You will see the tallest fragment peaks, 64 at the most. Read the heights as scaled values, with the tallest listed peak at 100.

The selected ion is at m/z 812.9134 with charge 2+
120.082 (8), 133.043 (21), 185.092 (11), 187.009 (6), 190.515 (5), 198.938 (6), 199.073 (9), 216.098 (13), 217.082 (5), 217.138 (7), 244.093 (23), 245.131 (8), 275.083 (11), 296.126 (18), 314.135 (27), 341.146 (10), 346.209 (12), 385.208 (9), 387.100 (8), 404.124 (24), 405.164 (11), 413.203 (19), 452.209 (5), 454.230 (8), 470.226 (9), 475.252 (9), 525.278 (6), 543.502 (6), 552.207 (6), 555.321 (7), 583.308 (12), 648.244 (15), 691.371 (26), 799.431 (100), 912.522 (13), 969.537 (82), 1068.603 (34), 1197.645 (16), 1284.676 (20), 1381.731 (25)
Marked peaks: y8 at 799.431 | y10 at 969.537 | y11 at 1068.603 | int EPS at 314.135 | y14++ at 691.371 | y14 at 1381.731 | b2 at 244.093 | y13 at 1284.676 | int PSEV at 413.203 | int EPS-H2O at 296.126 | y12 at 1197.645 | y9 at 912.522 | a2 at 216.098 | y4 at 346.209 | int PSEVGL at 583.308 | int PS at 185.092 | b3 at 341.146 | int PSEVG at 470.226 | y5 at 475.252 | int SE-H2O at 199.073 | int PNIE at 454.230 | int SE at 217.082
Interpretation: NEPSEVGLPNIEAGAK
Probability: 0.99
Molecular formula: C69H113N19O26
Precursor mass error: +1.1 ppm
Bonds covered: 9 of 15
Neutral mass: 1623.812 Da

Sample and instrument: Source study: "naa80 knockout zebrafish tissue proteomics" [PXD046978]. The sample derives from Danio rerio. Tissue lysis in NP-40 buffer, reduction/alkylation, protein aggregation capture on magnetic beads, trypsin/LysC digestion, C18 desalting; nanoLC 50 cm C18, 195 min gradient, Orbitrap Exploris 480 DDA Top15 HCD. Recorded for this sample: material: gut; genotype: wild type. Proteolytic enzyme: trypsin. Instrument = Orbitrap Exploris 480; fragmentation = HCD.